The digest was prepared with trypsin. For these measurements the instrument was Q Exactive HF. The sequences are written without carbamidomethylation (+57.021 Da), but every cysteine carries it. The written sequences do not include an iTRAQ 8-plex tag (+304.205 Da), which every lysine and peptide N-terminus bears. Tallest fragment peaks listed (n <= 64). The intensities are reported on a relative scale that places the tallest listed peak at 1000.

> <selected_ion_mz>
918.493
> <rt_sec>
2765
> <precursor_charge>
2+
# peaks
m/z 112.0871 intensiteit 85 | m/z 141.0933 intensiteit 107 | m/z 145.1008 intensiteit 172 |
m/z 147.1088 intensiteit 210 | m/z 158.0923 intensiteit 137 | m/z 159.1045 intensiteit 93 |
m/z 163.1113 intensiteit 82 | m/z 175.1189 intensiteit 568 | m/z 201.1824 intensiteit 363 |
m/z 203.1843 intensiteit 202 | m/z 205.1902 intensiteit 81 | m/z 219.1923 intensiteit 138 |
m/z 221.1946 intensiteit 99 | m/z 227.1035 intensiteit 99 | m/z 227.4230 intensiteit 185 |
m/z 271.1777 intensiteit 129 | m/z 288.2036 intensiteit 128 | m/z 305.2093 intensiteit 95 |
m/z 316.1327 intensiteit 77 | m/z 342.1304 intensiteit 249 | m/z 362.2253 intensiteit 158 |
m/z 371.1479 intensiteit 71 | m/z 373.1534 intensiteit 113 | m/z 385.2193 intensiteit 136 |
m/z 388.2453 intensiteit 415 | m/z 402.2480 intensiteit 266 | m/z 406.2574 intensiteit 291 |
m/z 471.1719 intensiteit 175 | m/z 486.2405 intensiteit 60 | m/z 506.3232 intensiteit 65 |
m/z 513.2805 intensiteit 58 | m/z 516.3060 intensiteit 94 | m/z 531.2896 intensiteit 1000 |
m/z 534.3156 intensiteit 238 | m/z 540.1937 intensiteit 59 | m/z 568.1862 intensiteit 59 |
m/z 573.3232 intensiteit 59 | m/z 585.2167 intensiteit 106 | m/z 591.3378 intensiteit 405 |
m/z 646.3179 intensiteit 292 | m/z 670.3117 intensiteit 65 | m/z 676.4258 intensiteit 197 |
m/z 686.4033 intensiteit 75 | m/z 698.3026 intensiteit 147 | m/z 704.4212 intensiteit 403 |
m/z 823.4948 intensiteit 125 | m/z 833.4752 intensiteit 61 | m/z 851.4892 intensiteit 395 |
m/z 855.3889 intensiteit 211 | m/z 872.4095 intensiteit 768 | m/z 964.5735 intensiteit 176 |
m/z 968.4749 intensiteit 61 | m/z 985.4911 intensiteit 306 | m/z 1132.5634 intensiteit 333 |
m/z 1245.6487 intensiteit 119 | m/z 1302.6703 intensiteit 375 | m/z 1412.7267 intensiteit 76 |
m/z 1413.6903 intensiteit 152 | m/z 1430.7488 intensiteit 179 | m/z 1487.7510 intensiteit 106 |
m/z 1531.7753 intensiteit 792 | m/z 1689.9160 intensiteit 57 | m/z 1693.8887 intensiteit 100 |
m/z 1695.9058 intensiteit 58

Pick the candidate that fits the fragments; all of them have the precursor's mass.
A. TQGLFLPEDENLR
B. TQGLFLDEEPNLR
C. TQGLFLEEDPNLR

A fits best. b and y ions with a match: 17 for A, 15 for B and 15 for C.

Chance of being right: 99%
Assigned peaks:
m/z 175.1189: y_1
m/z 288.2036: y_2
m/z 402.2480: y_3
m/z 531.2896: y_4
m/z 646.3179: y_5
m/z 872.4095: y_7
m/z 985.4911: y_8
m/z 1132.5634: y_9
m/z 1245.6487: y_10
m/z 1302.6703: y_11
m/z 1430.7488: y_12
m/z 406.2574: b_1
m/z 534.3156: b_2
m/z 591.3378: b_3
m/z 704.4212: b_4
m/z 851.4892: b_5
m/z 964.5735: b_6
m/z 158.0923: y_1-NH3
m/z 271.1777: y_2-NH3
m/z 385.2193: y_3-NH3
m/z 513.2805: y_4-H2O
m/z 855.3889: y_7-NH3
m/z 968.4749: y_8-NH3
m/z 1412.7267: y_12-H2O
m/z 1413.6903: y_12-NH3
m/z 516.3060: b_2-H2O
m/z 573.3232: b_3-H2O
m/z 686.4033: b_4-H2O
m/z 833.4752: b_5-H2O
m/z 1531.7753: b_11-NH3
m/z 506.3232: a_2
m/z 676.4258: a_4
m/z 823.4948: a_5
m/z 227.1035: int(PE)
m/z 342.1304: int(PED)
m/z 471.1719: int(PEDE)
m/z 585.2167: int(PEDEN)
m/z 698.3026: int(PEDENL)
m/z 112.0871: Imm-R-NH3